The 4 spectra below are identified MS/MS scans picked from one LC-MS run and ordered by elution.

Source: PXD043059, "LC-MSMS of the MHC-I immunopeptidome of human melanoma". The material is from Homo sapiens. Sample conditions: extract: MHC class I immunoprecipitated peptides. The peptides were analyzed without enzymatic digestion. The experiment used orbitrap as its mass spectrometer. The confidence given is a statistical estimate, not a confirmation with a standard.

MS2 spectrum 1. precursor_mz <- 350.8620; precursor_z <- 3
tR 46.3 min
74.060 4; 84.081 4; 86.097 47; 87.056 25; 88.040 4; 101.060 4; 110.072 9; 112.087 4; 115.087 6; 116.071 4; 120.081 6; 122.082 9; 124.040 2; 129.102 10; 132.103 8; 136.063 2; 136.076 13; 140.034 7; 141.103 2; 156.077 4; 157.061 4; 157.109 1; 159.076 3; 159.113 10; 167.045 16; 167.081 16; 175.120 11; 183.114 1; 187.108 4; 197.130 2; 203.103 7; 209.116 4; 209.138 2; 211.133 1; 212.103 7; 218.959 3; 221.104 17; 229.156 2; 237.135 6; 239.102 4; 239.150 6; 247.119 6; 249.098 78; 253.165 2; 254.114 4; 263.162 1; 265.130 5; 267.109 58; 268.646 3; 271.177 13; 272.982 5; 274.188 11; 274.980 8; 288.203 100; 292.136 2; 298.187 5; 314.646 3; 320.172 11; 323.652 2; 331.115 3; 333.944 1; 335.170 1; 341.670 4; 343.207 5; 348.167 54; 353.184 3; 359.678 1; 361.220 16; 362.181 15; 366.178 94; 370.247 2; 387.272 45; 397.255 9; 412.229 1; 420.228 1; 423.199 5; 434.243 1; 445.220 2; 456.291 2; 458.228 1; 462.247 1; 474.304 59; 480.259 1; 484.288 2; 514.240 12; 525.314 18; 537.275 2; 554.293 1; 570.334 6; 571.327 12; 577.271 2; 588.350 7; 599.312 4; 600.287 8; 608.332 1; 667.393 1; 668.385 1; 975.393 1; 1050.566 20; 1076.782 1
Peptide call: EHVPNSVRL
Estimated confidence: near certain, 99%
Molecular formula: C45H75N15O14
Error: +2.3 ppm
Share of listed intensity explained: 65%
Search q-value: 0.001
Neutral mass: 1049.564 Da
Peak annotations:
ion	m/z
imm(L/I)	86.097
imm(N)	87.056
imm(H)	110.072
imm(R-NH3)	112.087
y_1	132.103
SV-CO internal	159.113
SV internal	187.108
VP internal	197.130
HV-CO internal	209.138
PN internal	212.103
HV internal	237.135
b_2-H2O	249.098
b_2	267.109
y_2-NH3	271.177
y_2	288.203
b_6-H2O++	323.652
y_6++	343.207
b_3-H2O	348.167
b_3	366.178
y_3-NH3	370.247
y_3	387.272
b_4-H2O	445.220
y_4-H2O	456.291
y_4	474.304
y_5-H2O	570.334
y_5-NH3	571.327
b_5	577.271
y_5	588.350
y_6-H2O	667.393
precursor	1050.566

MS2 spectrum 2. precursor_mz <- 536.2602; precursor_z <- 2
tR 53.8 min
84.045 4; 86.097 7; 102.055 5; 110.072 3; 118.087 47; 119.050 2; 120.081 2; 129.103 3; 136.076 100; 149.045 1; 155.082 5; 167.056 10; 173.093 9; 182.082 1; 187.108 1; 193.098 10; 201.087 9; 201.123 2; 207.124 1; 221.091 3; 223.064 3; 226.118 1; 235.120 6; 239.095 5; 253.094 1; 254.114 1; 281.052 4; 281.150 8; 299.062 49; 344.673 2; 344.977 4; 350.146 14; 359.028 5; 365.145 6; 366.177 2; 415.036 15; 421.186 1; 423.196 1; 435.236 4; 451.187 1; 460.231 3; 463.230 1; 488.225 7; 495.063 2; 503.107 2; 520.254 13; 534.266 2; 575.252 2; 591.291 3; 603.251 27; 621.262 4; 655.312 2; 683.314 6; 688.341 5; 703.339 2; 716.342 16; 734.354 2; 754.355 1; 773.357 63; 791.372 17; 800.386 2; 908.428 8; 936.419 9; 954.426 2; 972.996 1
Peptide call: EAAPHDIGYV
Estimated confidence: near certain, 99%
Molecular formula: C48H70N12O16
Error: +2.4 ppm
Share of listed intensity explained: 72%
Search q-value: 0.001
Neutral mass: 1070.506 Da
Peak annotations:
ion	m/z
imm(E-H2O)	84.045
imm(L/I)	86.097
a_1	102.055
imm(H)	110.072
y_1	118.087
imm(Y)	136.076
a_2	173.093
GY-CO internal	193.098
b_2	201.087
PH-CO internal	207.124
GY internal	221.091
PH internal	235.120
HD internal	253.094
b_3-H2O	254.114
y_2	281.150
PHD internal	350.146
HDI internal	366.177
APHD internal	421.186
HDIG internal	423.196
PHDI internal	463.230
b_5-H2O	488.225
PHDIG internal	520.254
b_6-H2O	603.251
b_6	621.262
PHDIGY internal	683.314
y_6	703.339
b_7-H2O	716.342
b_7	734.354
b_8-H2O	773.357
b_8	791.372
y_7	800.386
b_9-H2O	936.419
b_9	954.426

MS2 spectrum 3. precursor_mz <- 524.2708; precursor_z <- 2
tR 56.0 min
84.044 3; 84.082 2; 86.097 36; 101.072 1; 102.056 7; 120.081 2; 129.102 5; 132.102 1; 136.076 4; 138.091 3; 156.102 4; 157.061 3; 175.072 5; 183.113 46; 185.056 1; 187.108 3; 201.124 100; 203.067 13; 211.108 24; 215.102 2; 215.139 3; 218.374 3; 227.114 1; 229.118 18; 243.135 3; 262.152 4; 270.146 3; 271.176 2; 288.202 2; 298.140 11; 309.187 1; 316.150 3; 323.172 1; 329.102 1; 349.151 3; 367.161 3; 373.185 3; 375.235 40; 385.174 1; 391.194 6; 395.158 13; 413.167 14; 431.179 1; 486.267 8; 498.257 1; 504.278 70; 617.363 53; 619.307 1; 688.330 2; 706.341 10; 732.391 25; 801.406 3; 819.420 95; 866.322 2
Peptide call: EVSDIESRI
Estimated confidence: near certain, 98%
Molecular formula: C43H74N12O18
Error: +2.5 ppm
Share of listed intensity explained: 81%
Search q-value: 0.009
Neutral mass: 1046.527 Da
Peak annotations:
ion	m/z
imm(E-H2O)	84.044
imm(L/I)	86.097
a_1	102.056
y_1	132.102
SD-CO internal	175.072
SD-H2O internal	185.056
VS internal	187.108
a_2	201.124
SD internal	203.067
b_2-H2O	211.108
IE-CO internal	215.139
b_2	229.118
IE internal	243.135
y_2-NH3	271.176
y_2	288.202
b_3-H2O	298.140
y_5++	309.187
b_3	316.150
ESR internal	373.185
y_3	375.235
b_4-H2O	413.167
b_4	431.179
y_4-H2O	486.267
y_4	504.278
y_5	617.363
y_6	732.391
y_7-H2O	801.406
y_7	819.420

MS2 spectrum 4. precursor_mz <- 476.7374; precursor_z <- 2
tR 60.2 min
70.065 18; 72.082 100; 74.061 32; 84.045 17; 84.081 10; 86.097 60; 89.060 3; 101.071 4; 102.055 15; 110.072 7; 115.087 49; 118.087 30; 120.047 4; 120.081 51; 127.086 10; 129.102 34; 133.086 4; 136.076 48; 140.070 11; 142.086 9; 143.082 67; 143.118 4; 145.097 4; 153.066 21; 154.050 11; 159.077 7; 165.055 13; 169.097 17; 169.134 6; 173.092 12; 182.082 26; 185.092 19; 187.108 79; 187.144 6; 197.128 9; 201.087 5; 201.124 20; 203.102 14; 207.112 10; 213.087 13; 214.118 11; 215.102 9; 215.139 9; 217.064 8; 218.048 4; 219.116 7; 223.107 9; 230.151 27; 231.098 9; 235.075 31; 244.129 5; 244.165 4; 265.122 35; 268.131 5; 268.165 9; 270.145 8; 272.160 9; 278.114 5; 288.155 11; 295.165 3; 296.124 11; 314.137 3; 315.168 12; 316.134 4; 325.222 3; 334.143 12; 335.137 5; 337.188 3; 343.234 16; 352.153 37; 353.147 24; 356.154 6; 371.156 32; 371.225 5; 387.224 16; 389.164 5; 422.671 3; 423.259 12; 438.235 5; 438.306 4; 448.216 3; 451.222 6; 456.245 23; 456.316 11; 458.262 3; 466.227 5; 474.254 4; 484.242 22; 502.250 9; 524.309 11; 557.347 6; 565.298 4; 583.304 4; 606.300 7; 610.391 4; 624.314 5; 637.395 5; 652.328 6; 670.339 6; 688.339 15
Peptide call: ETTGIVSM[Oxidation]V
Estimated confidence: near certain, 98%
Molecular formula: C39H69N9O16S
Error: +2.0 ppm
Share of listed intensity explained: 35%
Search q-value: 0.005
Neutral mass: 951.460 Da
Peak annotations:
ion	m/z
imm(V)	72.082
imm(T)	74.061
imm(E-H2O)	84.045
imm(L/I)	86.097
a_1	102.055
y_1	118.087
y_2-CH4SO	201.124
a_2	203.102
b_2-H2O	213.087
b_2	231.098
y_2	265.122
TGI internal	272.160
y_3-CH4SO	288.155
b_3-H2O	314.137
y_3-H2O	334.143
y_3	352.153
b_4-H2O	371.156
y_4-CH4SO	387.224
b_4	389.164
y_4	451.222
a_5	474.254
b_5-H2O	484.242
b_5	502.250
b_6-H2O	583.304
b_7-H2O	670.339